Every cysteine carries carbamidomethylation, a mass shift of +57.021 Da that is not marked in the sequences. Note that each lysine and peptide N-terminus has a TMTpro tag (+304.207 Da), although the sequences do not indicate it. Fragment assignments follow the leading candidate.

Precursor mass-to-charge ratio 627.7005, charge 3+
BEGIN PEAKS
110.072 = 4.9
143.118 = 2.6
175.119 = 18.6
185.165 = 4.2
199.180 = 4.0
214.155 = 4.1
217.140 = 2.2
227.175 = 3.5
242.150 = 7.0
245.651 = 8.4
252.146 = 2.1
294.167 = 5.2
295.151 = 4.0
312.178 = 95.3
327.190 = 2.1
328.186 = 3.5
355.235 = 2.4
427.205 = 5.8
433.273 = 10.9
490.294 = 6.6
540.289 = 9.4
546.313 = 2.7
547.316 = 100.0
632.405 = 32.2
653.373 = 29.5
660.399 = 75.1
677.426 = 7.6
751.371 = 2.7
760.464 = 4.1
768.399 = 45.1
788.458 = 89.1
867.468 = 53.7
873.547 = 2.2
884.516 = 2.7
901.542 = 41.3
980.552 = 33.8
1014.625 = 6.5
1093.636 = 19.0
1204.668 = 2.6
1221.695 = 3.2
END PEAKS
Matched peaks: y1 +R (175.12), y2 +H (312.18), y3 +D (427.21), y4 +L (540.29), y5 +L (653.37), y5²⁺ (327.19), y6 +D (768.40), y7 +V (867.47), y8 +L (980.55), y9 +L (1093.64), y10 +Q (1221.70), b1 +Q (433.27), b2 +G (490.29), b3 +G (547.32), b4 +I (660.40), b5 +Q (788.46), b6 +L (901.54), b7 +L (1014.63), y2-H2O (294.17), y2-NH3 (295.15), y6-NH3 (751.37), y10-NH3 (1204.67), b6-NH3 (884.52), a4 (632.41), a5 (760.46), a6 (873.55), internal LL-CO (199.18), internal IQ-CO (214.16), internal LL (227.18), internal IQ (242.15), internal LVD (328.19), internal IQL (355.24), Imm-H (110.07)
Putative peptide: QGGIQLLVDLLDHR
Reliability: confident
Error: -0.4 ppm
Source protein: Catenin delta-2 (CTNND2, A0A9F5IP31)
Residues: 587-600
Residues the ladder does not order: none

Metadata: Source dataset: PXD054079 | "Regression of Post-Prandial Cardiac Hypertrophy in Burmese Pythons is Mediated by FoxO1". The biological material was derived from Python bivittatus. Sample details: material: heart ventricle tissue; mixed: pooled feeding timepoints (TMT multiplex). Digest: trypsin. The experiment used Q Exactive HF-X as its mass spectrometer. The peak lists were processed by MaxQuant, which moves fragments of known charge to their 1+ m/z.